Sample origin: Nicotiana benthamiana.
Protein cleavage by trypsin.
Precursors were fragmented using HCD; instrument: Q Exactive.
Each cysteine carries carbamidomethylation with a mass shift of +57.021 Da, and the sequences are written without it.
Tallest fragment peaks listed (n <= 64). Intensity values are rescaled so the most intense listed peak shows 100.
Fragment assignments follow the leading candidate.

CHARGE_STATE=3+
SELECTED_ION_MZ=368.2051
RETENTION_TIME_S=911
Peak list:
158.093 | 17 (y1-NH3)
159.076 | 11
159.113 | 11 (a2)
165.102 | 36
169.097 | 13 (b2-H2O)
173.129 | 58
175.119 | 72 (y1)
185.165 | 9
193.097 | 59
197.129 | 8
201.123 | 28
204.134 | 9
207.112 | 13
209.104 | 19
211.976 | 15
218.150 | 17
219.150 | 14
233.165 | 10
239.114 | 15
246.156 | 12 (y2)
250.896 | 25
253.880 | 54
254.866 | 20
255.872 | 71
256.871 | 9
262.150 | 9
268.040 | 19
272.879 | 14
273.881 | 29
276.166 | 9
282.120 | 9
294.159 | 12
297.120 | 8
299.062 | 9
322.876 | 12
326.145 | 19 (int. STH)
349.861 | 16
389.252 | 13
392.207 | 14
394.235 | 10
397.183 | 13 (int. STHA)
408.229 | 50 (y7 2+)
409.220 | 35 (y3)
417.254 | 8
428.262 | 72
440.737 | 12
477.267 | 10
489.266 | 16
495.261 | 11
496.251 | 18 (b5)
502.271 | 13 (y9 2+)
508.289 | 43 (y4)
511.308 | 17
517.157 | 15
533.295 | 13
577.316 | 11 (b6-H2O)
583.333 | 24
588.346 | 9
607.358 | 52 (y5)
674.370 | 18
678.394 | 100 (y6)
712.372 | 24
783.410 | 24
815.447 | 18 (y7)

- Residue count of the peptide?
  It contains 10 residues.

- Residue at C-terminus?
  R (arginine).

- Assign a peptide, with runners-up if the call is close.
  VSTHAVVYAR (99%)

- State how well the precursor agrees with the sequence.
  The calculated m/z comes out at 368.2050, for an error of +0.3 ppm.